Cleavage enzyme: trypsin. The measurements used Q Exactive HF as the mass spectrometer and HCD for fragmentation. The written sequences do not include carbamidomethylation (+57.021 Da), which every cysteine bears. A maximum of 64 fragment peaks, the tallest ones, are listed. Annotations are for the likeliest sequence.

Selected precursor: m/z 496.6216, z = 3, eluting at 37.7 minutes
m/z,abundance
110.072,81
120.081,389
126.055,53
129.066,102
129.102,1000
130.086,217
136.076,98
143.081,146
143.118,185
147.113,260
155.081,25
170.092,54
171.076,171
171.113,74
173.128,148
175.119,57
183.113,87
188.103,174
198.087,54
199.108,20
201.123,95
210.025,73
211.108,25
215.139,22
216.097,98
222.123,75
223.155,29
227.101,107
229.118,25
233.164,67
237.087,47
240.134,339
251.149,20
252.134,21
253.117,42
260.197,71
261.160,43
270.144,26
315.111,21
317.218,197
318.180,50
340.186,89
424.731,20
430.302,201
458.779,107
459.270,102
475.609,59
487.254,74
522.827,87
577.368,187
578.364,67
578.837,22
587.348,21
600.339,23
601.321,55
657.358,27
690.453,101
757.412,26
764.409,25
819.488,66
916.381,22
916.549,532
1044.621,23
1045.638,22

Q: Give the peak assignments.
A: y(1) +K = 147.113 | y(2) +L = 260.197 | y(3) +G = 317.218 | y(4) +L = 430.302 | y(5) +F = 577.368 | y(6) +L = 690.453 | y(8) +PE = 916.549 | y(8)++ = 458.779 | y(9)++ +K = 522.827 | y(10)++ +E = 587.348 | b(2) +NT = 216.097 | y(1)-H2O = 129.102 | y(1)-NH3 = 130.086 | y(10)-NH3++ = 578.837 | b(2)-H2O = 198.087 | a(2) = 188.103 | int(LG-CO) = 143.118 | int(LG) = 171.113 | int(TV-CO) = 173.128 | int(TV-H2O) = 183.113 | int(PE-CO) = 199.108 | int(TV) = 201.123 | int(VE-H2O) = 211.108 | int(PE) = 227.101 | int(VE) = 229.118 | int(LF-CO) = 233.164 | int(LF) = 261.160 | int(FLG) = 318.180 | int(PEL) = 340.186 | int(PELF) = 487.254 | int(PELFL) = 600.339 | int(PELFLG) = 657.358 | immonium F = 120.081

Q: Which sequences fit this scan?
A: NTVEKPELFLGLK [high]

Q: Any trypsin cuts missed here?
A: No missed sites.

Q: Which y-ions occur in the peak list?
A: y1, y2, y3, y4, y5, y6, y8, y9 and y10.

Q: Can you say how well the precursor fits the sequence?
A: m/z calculated: 496.6205. Resulting error: +2.3 ppm.

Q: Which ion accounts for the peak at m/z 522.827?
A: mz=522.827; ion=y(9)++; description=the last 9 residues (KPELFLGLK), charge 2+